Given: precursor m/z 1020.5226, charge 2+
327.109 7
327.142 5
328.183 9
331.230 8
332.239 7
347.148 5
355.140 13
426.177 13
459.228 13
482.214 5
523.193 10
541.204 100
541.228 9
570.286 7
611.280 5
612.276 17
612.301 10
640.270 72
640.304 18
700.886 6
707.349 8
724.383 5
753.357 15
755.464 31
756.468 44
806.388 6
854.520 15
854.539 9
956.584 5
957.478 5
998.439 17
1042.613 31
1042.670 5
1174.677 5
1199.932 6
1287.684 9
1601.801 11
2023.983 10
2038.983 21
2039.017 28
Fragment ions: 331.230: y3, 755.464: y7, 854.539: y8, 1042.613: y10, 1287.684: y12, 700.886: y13 2+, 355.140: b3, 426.177: b4, 541.204: b5, 640.270: b6, 753.357: b7, 998.439: b9, 523.193: b5-H2O, 327.142: a3, 612.276: a6
What it could be: {"(-17.03)-QWGADVINMTSVPEVVLAK": "99%"}
Mods: cyclisation to pyroglutamate on the N-terminus
Mass error: -4.5 ppm
Bond coverage: 9 of 18

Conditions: Peptides were generated by digestion with trypsin. What were the spectra measured on? timsTOF Pro.